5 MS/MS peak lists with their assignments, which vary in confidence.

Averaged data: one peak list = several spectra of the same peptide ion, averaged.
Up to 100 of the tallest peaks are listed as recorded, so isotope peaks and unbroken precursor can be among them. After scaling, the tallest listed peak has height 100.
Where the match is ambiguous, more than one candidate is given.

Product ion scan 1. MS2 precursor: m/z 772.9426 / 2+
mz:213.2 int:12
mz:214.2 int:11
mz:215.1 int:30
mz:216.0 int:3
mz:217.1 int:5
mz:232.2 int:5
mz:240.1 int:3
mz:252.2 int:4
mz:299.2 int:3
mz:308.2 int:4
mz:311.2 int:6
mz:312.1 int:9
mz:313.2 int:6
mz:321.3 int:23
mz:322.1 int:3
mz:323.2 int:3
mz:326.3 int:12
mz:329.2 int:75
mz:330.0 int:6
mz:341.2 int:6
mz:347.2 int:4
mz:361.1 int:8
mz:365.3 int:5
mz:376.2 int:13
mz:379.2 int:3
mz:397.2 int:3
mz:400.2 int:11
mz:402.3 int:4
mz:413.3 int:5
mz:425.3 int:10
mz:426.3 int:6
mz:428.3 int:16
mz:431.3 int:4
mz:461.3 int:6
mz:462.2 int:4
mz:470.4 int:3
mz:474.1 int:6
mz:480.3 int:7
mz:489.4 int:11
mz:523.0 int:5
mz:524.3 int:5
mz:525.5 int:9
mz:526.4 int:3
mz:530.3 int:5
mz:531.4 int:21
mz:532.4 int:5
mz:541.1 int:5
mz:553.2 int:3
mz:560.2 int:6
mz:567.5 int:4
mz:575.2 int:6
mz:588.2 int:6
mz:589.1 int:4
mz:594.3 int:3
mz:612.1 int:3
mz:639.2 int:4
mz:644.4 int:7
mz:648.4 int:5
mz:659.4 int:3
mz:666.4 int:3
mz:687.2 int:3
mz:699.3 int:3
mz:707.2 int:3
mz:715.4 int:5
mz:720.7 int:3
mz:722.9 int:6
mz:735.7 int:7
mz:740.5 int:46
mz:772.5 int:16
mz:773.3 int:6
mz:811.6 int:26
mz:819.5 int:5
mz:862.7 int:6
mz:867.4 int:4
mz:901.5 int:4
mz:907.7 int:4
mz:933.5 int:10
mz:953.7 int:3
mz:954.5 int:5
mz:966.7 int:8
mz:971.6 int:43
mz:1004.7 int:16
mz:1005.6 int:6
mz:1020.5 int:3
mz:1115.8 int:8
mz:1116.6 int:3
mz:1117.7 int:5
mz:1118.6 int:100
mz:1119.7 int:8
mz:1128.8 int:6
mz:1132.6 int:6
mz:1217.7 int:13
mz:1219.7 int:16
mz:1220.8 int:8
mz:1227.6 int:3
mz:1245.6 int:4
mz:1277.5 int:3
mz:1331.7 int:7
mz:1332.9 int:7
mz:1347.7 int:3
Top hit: DPISQAAFAL[Label:13C(6)]PLPAK
Probability correct: 0.99
Matched intensity: 19%; Bond coverage: 9 of 14; Protein: Periplasmic chaperone PpiD (ppiD, P0ADY1); Taxon: Escherichia coli
Identified fragments:
428.3	y4
1219.7	y12
1004.7	y10
213.2	b2
326.3	b3
933.5	y9
525.5	y5
1115.8	y11-NH3
1220.8	y12 13C
644.4	y6
862.7	y8
1132.6	y11
1005.6	y10 13C
413.3	b4
541.1	b5
1117.7	b11
524.3	b5-NH3
901.5	b9
308.2	b3-H2O
1020.5	b10
666.4	b7-NH3
526.4	y5 13C
594.3	b6-H2O

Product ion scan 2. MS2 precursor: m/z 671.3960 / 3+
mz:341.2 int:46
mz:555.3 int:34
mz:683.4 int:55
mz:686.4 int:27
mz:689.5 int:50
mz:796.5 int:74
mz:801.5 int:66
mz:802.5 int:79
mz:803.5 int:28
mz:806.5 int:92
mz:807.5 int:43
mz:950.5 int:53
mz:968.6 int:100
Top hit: LKDGVGLLPTVL[Label:13C(6)]DVVENPK
Probability correct: 0.60
Other possibilities: anything else - 0.40
Identified fragments:
796.5	b8
683.4	b7
950.5	y18(2+)

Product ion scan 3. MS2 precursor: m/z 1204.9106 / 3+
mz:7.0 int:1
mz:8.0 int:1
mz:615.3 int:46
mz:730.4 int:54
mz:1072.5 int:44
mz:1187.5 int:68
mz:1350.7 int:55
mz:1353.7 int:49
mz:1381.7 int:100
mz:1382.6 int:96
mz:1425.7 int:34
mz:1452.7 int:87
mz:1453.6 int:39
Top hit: APTADLEDDRPSLPDEVALGVTYDNIDDYL[Label:13C(6)]EGK
Probability correct: 0.60
Other possibilities: anything else - 0.40
Identified fragments:
1381.7	b13
1382.6	b13 13C
1187.5	y10
1350.7	y11
730.4	y6
615.3	y5
1072.5	y9

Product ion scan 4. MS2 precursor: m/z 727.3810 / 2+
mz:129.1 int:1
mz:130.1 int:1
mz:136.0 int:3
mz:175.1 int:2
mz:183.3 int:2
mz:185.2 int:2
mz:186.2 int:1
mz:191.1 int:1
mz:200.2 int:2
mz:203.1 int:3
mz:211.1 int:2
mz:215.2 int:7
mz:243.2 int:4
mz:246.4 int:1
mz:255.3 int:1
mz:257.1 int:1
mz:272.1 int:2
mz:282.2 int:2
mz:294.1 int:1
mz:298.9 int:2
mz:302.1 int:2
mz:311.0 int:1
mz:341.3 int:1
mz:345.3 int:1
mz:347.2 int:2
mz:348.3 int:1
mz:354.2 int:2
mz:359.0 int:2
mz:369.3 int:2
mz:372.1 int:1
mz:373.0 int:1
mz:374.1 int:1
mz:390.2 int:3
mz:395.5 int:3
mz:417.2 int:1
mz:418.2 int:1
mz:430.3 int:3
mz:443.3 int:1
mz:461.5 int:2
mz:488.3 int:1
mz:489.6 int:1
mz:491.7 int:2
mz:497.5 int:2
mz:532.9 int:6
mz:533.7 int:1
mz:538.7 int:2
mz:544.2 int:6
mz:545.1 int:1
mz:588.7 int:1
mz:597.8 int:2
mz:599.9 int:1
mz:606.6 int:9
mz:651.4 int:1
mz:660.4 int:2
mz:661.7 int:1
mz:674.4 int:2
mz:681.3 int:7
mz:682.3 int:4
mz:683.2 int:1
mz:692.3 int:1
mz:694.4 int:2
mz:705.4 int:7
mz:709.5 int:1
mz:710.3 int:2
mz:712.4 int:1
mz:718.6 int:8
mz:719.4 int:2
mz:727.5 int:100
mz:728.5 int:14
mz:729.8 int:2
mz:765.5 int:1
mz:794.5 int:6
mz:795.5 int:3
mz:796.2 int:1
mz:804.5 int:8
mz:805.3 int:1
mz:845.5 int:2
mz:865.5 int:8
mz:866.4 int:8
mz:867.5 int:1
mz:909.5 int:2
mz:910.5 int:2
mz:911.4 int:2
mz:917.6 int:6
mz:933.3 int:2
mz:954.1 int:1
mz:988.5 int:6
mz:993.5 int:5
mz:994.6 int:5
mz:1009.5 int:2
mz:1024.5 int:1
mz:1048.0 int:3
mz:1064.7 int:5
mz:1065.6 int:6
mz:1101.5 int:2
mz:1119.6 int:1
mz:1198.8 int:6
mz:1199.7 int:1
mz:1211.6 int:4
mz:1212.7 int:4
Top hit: EIFAQAIHNASPR
Probability correct: 0.99
Matched intensity: 26%; Bond coverage: 10 of 12; Protein: Transcriptional regulatory protein GlrR (glrR, P0AFU4); Taxon: Escherichia coli
Identified fragments:
606.6	y11(2+)
718.6	precursor-H2O(2+)
865.5	y8
215.2	a2
681.3	y6
544.2	y5
794.5	y7
532.9	y10(2+)
993.5	y9
1064.7	y10
243.2	b2
1211.6	y11
682.3	y6 13C
390.2	b3
795.5	y7 13C
430.3	y4
272.1	y2
660.4	b6
175.1	y1
497.5	y9(2+)
545.1	y5 13C
1024.5	b9

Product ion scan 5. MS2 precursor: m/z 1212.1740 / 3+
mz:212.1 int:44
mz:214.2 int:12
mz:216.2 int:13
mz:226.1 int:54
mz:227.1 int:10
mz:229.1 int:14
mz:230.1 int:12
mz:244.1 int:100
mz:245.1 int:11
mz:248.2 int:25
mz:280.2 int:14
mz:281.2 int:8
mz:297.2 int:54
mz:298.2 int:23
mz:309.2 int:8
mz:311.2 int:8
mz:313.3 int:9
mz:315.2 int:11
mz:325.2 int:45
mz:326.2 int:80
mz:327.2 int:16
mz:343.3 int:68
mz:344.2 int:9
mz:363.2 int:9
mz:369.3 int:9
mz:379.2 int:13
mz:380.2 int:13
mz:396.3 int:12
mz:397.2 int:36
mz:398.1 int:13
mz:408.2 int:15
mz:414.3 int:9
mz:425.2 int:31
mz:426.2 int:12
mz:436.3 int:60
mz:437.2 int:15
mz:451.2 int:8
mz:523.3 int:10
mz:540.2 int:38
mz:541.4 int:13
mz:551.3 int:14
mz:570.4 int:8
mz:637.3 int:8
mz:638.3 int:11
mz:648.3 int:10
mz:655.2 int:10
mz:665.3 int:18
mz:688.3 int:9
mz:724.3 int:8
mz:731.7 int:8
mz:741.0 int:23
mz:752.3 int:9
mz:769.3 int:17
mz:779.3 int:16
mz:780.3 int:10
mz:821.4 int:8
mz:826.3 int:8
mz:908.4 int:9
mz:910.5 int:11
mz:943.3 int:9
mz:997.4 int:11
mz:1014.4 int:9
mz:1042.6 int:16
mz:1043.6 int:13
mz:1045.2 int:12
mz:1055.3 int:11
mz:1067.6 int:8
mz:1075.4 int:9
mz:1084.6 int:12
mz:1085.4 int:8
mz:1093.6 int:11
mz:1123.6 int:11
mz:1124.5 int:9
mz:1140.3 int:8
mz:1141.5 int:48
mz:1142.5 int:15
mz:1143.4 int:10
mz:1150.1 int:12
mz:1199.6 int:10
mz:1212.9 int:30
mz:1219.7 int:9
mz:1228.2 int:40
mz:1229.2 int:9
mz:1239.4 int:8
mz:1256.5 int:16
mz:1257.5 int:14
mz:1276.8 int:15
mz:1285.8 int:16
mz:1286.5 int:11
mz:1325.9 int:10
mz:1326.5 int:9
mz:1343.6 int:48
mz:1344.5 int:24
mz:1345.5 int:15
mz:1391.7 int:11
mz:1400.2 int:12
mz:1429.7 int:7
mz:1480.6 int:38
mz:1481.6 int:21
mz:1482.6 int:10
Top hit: E[Glu->pyro-Glu]N[Deamidated]VAPNNVDNNGVNTGSGGTM[Oxidation]LHSDGSSMNNDGMTK
Probability correct: 0.60
Other possibilities: E[Glu->pyro-Glu]NVAPNNVDNN[Deamidated]GVNTGSGGTM[Oxidation]LHSDGSSMNNDGMTK - 0.10; E[Glu->pyro-Glu]NVAPN[Deamidated]NVDNNGVNTGSGGTM[Oxidation]LHSDGSSMNNDGMTK - 0.05; E[Glu->pyro-Glu]NVAPNN[Deamidated]VDNNGVNTGSGGTM[Oxidation]LHSDGSSMNNDGMTK - 0.05; anything else - 0.20
Protein: Uncharacterized protein YbgS (ybgS, P0AAV6); Taxon: Escherichia coli
Identified fragments (best match):
326.2	b3
436.3	y4
1141.5	y11
1343.6	y13
1480.6	y14
397.2	b4
248.2	y2
1344.5	y13 13C
741.0	y14(2+)
1481.6	y14 13C
665.3	y6
1256.5	y12
779.3	y7
1142.5	y11 13C
437.2	y4 13C
551.3	y5
1257.5	y12 13C
379.2	y3
398.1	b4 13C
1084.6	y10
910.5	y8
997.4	y9
648.3	y6-NH3
780.3	y7 13C
908.4	a9
1326.5	y13-NH3
1239.4	y12-NH3
309.2	b3-NH3
821.4	b8
1085.4	y10 13C

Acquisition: The biological material was derived from Escherichia coli. Fragmented using HCD. Fragments were measured at unit resolution, so match them within 0.5 m/z.